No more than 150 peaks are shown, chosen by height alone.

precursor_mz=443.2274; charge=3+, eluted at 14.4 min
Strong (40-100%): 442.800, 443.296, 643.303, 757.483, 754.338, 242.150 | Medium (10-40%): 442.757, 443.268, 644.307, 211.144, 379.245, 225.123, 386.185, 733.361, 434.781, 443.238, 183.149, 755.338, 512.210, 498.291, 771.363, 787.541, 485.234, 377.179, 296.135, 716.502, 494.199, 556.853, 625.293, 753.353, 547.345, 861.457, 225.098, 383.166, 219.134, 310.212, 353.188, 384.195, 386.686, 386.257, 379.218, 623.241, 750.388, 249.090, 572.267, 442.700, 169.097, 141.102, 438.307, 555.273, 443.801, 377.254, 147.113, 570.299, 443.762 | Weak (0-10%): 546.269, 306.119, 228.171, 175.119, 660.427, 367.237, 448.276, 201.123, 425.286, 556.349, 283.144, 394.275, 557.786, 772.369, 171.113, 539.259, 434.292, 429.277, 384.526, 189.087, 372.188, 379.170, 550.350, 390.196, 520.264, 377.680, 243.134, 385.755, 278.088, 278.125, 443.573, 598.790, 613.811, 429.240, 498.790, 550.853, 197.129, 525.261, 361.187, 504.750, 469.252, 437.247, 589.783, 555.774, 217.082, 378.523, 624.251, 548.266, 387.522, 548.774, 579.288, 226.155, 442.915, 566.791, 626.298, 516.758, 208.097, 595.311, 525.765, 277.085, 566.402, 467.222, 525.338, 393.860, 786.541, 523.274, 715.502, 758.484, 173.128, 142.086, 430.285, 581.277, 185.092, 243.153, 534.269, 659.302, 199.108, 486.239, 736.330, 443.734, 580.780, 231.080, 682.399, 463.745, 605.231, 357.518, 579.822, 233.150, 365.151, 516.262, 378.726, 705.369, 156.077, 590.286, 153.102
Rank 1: TPRNTYKM[Oxidation]TSL
Assignment confidence: 0.90
Competing matches: none found
Calculated monoisotopic mass: 1326.6602 Da
Precursor mass error: +0.1 ppm
Share of listed intensity explained: 9%
Cleavages seen: 9 of 10
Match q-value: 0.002
Observed mass: 1326.660 Da
Labelled peaks: 219.134 = y2 +SL, 595.311 = y5 +KM[Oxidation]T, 613.811 = y10++, 199.108 = b2 +TP, 469.252 = b4 +RN, 570.299 = b5 +T, 733.361 = b6 +Y, 861.457 = b7 +K, 504.750 = b8++ +M[Oxidation], 555.273 = b9++ +T, 598.790 = b10++ +S, 201.123 = y2-H2O, 546.269 = b9-H2O++, 589.783 = b10-H2O++, 171.113 = a2, 705.369 = a6, 555.774 = b9++ iso1, 590.286 = b10-H2O++ iso1

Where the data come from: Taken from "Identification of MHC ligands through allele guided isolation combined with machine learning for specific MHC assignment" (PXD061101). Sample source (organism): Homo sapiens. W6/32 immunoprecipitation of MHC class I from CHAPS lysates, TFA elution, split onto C18 Sep-Pak with 5/20/35/50% ACN or sequential elution, C18 desalting; nanoLC (EASY-nLC 1200, C18-AQ, 44 min) on Orbitrap Exploris 480 / Q Exactive, DDA. Conditions of this sample: strain: LP-1; material: cell line MHC class I immunopeptides; extract: 50% acetonitrile C18 elution. No protease digestion was performed before the peptides were measured. MS/MS fragmentation: HCD.